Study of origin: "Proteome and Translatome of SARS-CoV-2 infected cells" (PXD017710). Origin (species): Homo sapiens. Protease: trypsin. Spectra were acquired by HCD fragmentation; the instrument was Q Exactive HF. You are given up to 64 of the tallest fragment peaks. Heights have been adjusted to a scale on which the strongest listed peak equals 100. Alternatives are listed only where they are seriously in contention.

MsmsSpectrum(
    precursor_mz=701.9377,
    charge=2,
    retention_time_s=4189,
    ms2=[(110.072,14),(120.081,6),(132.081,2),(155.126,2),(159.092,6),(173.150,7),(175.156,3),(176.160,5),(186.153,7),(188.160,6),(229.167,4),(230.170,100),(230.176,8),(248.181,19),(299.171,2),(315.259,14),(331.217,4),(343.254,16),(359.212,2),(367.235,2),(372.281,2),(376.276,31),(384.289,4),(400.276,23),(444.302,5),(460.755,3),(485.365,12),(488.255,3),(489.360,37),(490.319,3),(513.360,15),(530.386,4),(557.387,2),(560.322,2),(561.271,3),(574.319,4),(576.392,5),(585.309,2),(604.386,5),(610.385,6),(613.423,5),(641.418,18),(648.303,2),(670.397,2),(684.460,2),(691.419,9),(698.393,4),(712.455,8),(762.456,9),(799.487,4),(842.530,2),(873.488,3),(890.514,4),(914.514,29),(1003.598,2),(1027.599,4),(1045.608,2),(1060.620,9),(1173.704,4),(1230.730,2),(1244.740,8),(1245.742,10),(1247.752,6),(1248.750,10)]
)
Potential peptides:
1. [TMT6plex]-LGLQASDIK[TMT6plex], 99%
Elemental formula: C57[13C]8H113N13[15N]2O18
Precursor error: +0.8 ppm
Explained intensity: 65%
Cleavages seen: 8 of 8
Residues the ladder does not order: none
Identified fragments: cleaved tag 230.170 | internal GLQ 299.171 | a1 315.259 | b1 343.254 | a2 372.281 | y1 376.276 | b2 400.276 | a3 485.365 | y2 489.360 | b3 513.360 | y3 604.386 | a4 613.423 | b4 641.418 | a5 684.460 | y4 691.419 | b5 712.455 | y5 762.456 | b6 799.487 | y6-17 873.488 | y6 890.514 | b7 914.514 | y7 1003.598 | b8 1027.599 | y8 1060.620